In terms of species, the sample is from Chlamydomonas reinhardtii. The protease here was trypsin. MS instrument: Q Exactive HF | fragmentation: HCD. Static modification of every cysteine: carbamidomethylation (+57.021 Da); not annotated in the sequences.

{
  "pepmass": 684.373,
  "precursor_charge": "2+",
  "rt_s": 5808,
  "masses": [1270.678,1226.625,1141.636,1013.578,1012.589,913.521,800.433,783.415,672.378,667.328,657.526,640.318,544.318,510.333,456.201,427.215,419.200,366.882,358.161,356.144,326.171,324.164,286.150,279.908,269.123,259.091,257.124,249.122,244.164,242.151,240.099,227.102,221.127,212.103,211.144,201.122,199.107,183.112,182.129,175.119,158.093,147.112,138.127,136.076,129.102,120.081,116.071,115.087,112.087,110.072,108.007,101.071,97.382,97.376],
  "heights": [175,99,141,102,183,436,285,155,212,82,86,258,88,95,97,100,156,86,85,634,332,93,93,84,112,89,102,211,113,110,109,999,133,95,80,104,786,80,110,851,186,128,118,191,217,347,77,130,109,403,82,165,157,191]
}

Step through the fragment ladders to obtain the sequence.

Precursor: m/z 684.373; charge: 2+; neutral mass: 1366.731 Da.

y ladder, read from the C-terminal end, beginning with water plus a proton (19.018):
y1 175.119: +156.101 = R
y ion 544.318: +369.199 = a gap of unknown composition
y ion 672.378: +128.060 = Q
y ion 800.433: +128.055 = Q
y ion 913.521: +113.088 = L/I
y ion 1012.589: +99.068 = V
y ion 1141.636: +129.047 = E
y ion 1270.678: +129.042 = E
Intact peptide (MH+) less the final y ion: 97.06 = P

Beginning at a proton (1.007), read the b ions from the N-terminus:
b2 227.102: +226.095 = a mass that would fit E + P
b3 356.144: +129.042 = E

Combined: PEEVLQQ(369.199 Da)R. These steps give only the mass of each gap. Read L as L or I.

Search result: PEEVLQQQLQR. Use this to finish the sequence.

The gap of 369.199 is QLQ, calculated 369.201.
Whole peptide: calculated 1366.720 Da, measured 1366.731.

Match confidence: firm
Peak identities:
Q immonium: 101.071
R-NH3 immonium: 112.087
y1-NH3: 158.093
y1: 175.119
a2: 199.107
b2: 227.102
LQ internal: 242.151
QQ internal: 257.124
EE internal: 259.091
y2-NH3: 286.150
b3: 356.144
EEV internal: 358.161
y4: 544.318
y5: 672.378
y6-NH3: 783.415
y6: 800.433
y7: 913.521
y8: 1012.589
y9: 1141.636
y10: 1270.678